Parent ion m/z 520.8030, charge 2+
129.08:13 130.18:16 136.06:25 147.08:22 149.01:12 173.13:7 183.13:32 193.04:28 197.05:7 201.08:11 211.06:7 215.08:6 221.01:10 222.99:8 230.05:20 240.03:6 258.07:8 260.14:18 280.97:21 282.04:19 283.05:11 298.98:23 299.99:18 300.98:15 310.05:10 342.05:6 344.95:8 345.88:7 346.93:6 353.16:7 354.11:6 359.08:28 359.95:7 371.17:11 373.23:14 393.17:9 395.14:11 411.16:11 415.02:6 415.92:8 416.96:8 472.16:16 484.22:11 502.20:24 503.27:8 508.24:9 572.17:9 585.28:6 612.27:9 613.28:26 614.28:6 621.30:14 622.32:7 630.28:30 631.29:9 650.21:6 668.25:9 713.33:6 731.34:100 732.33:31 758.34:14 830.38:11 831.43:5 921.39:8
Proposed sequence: (pyro)-QVVTQELLK
ID confidence: 99%
Modifications: cyclisation to pyroglutamate on the N-terminus | Molecular formula: C47H81N11O15 | Theoretical neutral mass: 1039.5914 Da | Error: +0.1 ppm | Explained intensity: 52% | Cleavages seen: 7 of 8 | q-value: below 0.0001 | Source protein: Trigger factor (tig, Q118P4) | Location: 412-420 | Neutral mass: 1039.591 Da | Residues the ladder does not order: Q1-V2
Marked peaks: 129.08 [y_1-H2O+] | 147.08 [y_1+] | 183.13 [a_2+] | 193.04 [b_2-H2O+] | 211.06 [b_2+] | 260.14 [y_2+] | 310.05 [b_3+] | 373.23 [y_3+] | 393.17 [b_4-H2O+] | 411.16 [b_4+] | 415.92 [y_7++] | 484.22 [y_4-H2O+] | 502.20 [y_4+] | 503.27 [y_4+ isotope] | 612.27 [y_5-H2O+] | 613.28 [y_5-NH3+] | 614.28 [y_5-NH3+ isotope] | 630.28 [y_5+] | 631.29 [y_5+ isotope] | 650.21 [b_6-H2O+] | 668.25 [b_6+] | 713.33 [y_6-H2O+] | 731.34 [y_6+] | 732.33 [y_6+ isotope] | 830.38 [y_7+] | 831.43 [y_7+ isotope]

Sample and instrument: The biological material was derived from Trichodesmium erythraeum IMS101. The sample: strain: IMS101. The digestion used trypsin. Instrument of acquisition: Orbitrap Fusion. The fragment scans are low resolution (about ±0.5 m/z).